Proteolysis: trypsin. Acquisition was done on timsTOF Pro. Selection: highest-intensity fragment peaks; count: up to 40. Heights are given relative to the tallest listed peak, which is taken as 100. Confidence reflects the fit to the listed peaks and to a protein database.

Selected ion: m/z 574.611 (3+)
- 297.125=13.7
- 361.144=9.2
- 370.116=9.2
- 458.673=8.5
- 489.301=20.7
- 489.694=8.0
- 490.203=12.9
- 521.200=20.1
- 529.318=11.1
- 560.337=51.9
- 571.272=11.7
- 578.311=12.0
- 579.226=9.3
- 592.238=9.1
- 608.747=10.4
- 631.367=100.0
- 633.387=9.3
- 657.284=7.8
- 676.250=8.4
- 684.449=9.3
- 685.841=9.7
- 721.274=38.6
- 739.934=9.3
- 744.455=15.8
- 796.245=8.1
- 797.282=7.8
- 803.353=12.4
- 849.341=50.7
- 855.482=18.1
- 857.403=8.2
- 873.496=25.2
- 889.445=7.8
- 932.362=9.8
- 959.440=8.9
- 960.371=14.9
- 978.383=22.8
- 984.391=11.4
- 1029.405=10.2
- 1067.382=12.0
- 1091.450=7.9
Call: (cam)-M(ox)TNTAEQEIAALASAK (prob. 0.65)
Ion assignments:
ion	m/z
y7	631.367
y6	560.337
b7	849.341
b6	721.274
y9	873.496
b8	978.383
y5	489.301
b4	521.200
y9-H2O	855.482
y8	744.455
b8-H2O	960.371
b5	592.238
b9	1091.450
b6-CH4SO	657.284